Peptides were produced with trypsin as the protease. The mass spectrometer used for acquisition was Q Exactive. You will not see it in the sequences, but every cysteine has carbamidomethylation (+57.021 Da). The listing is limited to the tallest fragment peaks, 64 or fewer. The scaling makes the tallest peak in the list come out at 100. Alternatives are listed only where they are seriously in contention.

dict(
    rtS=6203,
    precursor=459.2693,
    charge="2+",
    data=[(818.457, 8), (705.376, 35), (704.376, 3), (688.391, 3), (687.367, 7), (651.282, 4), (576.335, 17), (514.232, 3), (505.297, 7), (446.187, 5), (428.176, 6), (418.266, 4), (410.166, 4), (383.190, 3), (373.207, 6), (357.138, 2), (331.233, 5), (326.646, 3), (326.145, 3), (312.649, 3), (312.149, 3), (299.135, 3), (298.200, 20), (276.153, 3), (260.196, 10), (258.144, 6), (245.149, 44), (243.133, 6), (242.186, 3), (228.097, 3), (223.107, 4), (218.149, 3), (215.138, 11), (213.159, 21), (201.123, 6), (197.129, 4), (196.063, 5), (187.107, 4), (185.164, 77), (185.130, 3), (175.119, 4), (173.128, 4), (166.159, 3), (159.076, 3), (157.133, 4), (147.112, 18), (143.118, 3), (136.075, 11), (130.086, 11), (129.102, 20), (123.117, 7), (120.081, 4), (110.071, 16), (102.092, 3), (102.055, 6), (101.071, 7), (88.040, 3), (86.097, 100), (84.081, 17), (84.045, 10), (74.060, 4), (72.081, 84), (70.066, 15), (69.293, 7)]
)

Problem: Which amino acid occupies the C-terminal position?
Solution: Lysine (K)

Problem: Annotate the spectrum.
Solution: y1+ (147.112) | y2+ (260.196) | y3+ (331.233) | y4+ (418.266) | y5+ (505.297) | y6+ (576.335) | y7+ (705.376) | y8+ (818.457) | b2+ (213.159) | y1-H2O+ (129.102) | y1-NH3+ (130.086) | y2-H2O+ (242.186) | y4-NH3++ (201.123) | y7-H2O+ (687.367) | a2+ (185.164) | int(AS) (159.076) | int(LE-CO) (215.138) | int(LE) (243.133) | V immonium (72.081) | E-H2O immonium (84.045) | K-NH3 immonium (84.081) | L/I immonium (86.097) | E immonium (102.055)

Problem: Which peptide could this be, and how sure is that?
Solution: VLEASSALK
Estimated confidence: 99%